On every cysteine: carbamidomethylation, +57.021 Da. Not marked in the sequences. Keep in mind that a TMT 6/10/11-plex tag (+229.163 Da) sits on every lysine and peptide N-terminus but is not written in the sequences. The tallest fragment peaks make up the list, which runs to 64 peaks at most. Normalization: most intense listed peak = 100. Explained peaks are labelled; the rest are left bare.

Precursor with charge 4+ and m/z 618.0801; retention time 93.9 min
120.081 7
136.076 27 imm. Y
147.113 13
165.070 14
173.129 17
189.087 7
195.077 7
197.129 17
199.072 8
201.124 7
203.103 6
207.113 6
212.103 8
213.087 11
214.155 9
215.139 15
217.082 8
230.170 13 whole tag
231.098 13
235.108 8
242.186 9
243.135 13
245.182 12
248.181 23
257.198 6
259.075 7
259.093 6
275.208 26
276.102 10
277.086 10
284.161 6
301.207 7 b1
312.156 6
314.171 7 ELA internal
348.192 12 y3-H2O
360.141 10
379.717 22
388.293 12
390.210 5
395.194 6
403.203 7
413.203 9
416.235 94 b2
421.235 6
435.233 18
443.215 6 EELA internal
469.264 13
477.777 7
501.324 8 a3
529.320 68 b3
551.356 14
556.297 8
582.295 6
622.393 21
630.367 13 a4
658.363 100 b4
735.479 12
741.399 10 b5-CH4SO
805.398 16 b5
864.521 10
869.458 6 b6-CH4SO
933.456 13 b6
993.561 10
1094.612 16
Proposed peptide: ADLEM[Oxidation]QIESLKEELAYL 60%
Neutral mass: 2468.291 Da

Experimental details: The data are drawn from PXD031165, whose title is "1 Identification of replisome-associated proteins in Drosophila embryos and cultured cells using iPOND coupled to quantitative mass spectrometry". The analysed material came from Drosophila melanogaster. Protease: trypsin. Fragmentation technique: HCD.